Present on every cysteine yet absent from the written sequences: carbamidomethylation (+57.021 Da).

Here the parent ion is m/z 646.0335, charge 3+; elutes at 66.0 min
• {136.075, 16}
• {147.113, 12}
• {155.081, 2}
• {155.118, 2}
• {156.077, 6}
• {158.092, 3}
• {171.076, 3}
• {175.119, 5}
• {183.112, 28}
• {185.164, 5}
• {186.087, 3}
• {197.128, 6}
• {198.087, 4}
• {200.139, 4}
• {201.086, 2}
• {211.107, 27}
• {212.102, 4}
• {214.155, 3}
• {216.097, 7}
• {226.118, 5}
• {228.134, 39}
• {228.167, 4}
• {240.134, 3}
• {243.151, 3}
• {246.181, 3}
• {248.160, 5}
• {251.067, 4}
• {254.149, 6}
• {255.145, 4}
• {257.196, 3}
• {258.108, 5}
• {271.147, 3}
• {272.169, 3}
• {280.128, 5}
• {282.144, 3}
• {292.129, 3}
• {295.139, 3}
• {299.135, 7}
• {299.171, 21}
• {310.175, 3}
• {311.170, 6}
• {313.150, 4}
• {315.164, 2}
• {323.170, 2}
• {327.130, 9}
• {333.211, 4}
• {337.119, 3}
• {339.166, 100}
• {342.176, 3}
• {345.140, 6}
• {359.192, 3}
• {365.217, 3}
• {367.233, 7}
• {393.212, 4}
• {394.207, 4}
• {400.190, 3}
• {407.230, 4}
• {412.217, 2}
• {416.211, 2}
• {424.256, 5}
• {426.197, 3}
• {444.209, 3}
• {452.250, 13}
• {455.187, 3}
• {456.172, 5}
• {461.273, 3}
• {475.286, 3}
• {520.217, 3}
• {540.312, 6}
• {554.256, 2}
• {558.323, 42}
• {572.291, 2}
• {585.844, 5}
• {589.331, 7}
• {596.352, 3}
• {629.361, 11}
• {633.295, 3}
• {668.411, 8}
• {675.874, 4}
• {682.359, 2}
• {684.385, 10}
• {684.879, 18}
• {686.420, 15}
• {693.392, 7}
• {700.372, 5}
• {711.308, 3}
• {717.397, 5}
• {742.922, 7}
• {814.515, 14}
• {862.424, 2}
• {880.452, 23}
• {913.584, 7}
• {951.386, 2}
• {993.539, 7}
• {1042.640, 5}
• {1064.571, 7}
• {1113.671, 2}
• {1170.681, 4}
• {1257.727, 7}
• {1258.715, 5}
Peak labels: 147.11 (y1) | 246.18 (y2) | 333.21 (y3) | 461.27 (y5) | 558.32 (y6) | 686.42 (y7) | 814.52 (y8) | 913.58 (y9) | 1113.67 (y11) | 1170.68 (y12) | 585.84 (y12^2+) | 1257.73 (y13) | 629.36 (y13^2+) | 693.39 (y14^2+) | 742.92 (y15^2+) | 211.11 (b2) | 339.17 (b3) | 452.25 (b4) | 540.31 (y6-18) | 668.41 (y7-18) | 684.39 (y14-18^2+) | 684.88 (y14-17^2+) | 183.11 (a2) | 311.17 (a3) | 424.26 (a4) | 155.08 (internal-PG) | 198.09 (internal-QS-18) | 200.14 (internal-VQ-28) | 201.09 (internal-AE) | 216.10 (internal-QS) | 226.12 (internal-PGA) | 228.13 (internal-VQ) | 257.20 (internal-KK) | 258.11 (internal-GAE) | 313.15 (internal-PGAS) | 315.16 (internal-VQS) | 345.14 (internal-SGAE) | 412.22 (internal-PGASV)
ID: [Gln->pyro-Glu]-QVQLVQSGAEVKKPGASVK
Posterior probability: 0.99
Lower-ranked matches: none close
Mass error: -0.1 ppm
Explained intensity: 61%
Backbone bonds with an ion: 15 of 18
Observed mass: 1935.079 Da
Residues the ladder does not order: Q1-V2, A9-E10, G15-A16

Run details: The sample comes from Homo sapiens. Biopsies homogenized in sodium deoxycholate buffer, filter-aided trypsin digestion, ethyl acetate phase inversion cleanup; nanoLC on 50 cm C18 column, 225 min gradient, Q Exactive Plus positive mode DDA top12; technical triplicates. Sample details: material: colon mucosa biopsy; clinical group: rheumatoid arthritis, gastrointestinal healthy; method: label-free LC-MS/MS, Q Exactive Plus, positive DDA. Fragmentation: HCD.